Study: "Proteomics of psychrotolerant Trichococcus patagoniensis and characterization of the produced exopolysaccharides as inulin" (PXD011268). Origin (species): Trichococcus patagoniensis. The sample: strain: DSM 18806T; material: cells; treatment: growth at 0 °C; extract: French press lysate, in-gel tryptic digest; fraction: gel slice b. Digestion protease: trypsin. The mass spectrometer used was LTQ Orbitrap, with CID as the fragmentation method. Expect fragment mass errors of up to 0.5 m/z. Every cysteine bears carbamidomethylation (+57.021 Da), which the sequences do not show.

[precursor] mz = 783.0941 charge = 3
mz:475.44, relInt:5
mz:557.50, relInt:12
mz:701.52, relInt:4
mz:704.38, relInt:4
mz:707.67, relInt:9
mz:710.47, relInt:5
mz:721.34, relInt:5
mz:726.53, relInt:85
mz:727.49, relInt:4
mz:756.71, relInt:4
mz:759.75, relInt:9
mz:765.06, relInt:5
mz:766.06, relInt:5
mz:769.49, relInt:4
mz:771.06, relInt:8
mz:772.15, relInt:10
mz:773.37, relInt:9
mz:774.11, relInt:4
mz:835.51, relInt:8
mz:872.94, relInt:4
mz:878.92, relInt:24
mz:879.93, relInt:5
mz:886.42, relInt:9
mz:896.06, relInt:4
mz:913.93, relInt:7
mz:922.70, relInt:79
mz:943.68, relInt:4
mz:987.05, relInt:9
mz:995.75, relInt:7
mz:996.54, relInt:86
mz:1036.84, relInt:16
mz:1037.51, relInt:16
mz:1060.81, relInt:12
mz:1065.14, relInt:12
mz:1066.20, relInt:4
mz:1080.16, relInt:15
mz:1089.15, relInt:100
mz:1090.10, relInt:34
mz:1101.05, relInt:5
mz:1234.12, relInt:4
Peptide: AVGEFSSDNVLDKVLGLKAEQK (99%)
Calculated monoisotopic mass: 2346.2431 Da
Matched intensity: 74%
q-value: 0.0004
Protein: V/A-type H+-transporting ATPase subunit I (C8U37_101249, A0A2T5IRF8)
Precursor neutral mass: 2346.260 Da
Order not shown by the fragments: D8-V14, L15-L17, K18-E20
Assigned peaks:
886.42: y8
835.51: y15(2+)
878.92: y16(2+)
922.70: y17(2+)
996.54: y18(2+)
1060.81: y19(2+)
707.67: y19(3+)
1089.15: y20(2+)
726.53: y20(3+)
759.75: y21(3+)
872.94: b17(2+)
1036.84: b20(2+)
1101.05: b21(2+)
987.05: y18-H2O(2+)
1080.16: y20-H2O(2+)
557.50: y10(2+) or y15(3+)